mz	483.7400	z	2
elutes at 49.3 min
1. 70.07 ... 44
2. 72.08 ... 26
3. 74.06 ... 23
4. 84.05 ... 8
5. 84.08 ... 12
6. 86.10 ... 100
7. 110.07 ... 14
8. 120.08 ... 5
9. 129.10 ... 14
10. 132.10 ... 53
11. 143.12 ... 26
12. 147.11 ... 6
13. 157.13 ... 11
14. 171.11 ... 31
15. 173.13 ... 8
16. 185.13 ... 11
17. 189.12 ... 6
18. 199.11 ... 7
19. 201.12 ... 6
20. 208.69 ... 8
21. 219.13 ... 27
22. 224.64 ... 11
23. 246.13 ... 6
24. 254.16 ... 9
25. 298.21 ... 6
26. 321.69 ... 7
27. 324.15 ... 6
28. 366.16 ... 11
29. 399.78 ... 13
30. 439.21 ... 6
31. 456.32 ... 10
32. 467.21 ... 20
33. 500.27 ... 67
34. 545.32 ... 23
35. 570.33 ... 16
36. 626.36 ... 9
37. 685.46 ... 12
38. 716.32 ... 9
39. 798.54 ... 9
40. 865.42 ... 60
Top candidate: TPMHPPSSL
Probability correct: 99%
Close rivals: none close
Mods: none
Molecular formula: C42H67N11O13S
Monoisotopic mass: 965.4641 Da
Error: +1.4 ppm
Explained intensity: 62%
Bond coverage: 5 of 8
From protein: Trans-acting T-cell-specific transcription factor GATA-3 (GATA3, P23771)
Protein's organism: Homo sapiens
Order not fixed by the main ion series: M3-H4, P5-S7
Assignments: 70.07: imm P; 74.06: a1; 86.10: imm L/I; 110.07: imm H; 132.10: y1; 171.11: a2; 199.11: b2; 201.12: y2-H2O; 219.13: y2; 366.16: PMH internal; 439.21: a4; 467.21: b4; 500.27: y5; 865.42: y8

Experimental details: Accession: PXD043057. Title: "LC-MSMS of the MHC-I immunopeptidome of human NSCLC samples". Sample: Homo sapiens. Recorded for this sample: material: lung tumor tissue; clinical group: non-small cell lung carcinoma; extract: MHC class I immunoprecipitation (W6/32), eluted peptides. Prep note: protease digestion skipped. Spectrometer: orbitrap.